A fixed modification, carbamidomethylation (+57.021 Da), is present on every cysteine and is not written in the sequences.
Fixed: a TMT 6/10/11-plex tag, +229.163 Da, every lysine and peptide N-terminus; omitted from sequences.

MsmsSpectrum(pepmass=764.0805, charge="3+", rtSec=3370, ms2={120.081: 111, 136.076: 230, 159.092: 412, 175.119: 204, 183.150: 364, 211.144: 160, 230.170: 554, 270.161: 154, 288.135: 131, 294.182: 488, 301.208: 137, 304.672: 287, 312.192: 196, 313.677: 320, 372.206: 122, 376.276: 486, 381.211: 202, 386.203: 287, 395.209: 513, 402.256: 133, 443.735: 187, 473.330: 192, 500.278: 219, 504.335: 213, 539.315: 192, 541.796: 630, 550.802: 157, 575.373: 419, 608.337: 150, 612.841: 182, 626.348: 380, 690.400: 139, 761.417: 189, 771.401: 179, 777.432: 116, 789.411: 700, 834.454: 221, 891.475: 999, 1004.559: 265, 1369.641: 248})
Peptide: ATHSYPLTWIGGSDAQK
Conf.: 0.70
Runners-up: ATHSYPITWLGGSDAQK, probability 0.30
Fragment ions (top candidate): Y immonium at 136.076, W immonium at 159.092, internal PL-CO at 183.150, internal PL at 211.144, tag ion at 230.170, b3++ at 270.161, internal TW at 288.135, internal PLT-H2O at 294.182, b1 at 301.208, b4-H2O++ at 304.672, internal PLT at 312.192, b4++ at 313.677, y1 at 376.276, b5-H2O++ at 386.203, b5++ at 395.209, b2 at 402.256, b6++ at 443.735, b7++ at 500.278, y2 at 504.335, b3 at 539.315, b8-H2O++ at 541.796, b8++ at 550.802, y3 at 575.373, b4-H2O at 608.337, b4 at 626.348, y4 at 690.400, a5 at 761.417, b5-H2O at 771.401, y5 at 777.432, b5 at 789.411, y6 at 834.454, y7 at 891.475, y8 at 1004.559

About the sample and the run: Sample organism: Oreochromis niloticus niloticus. Sample conditions: fraction: 5. Digest: trypsin. Run on Q Exactive, fragmented with HCD.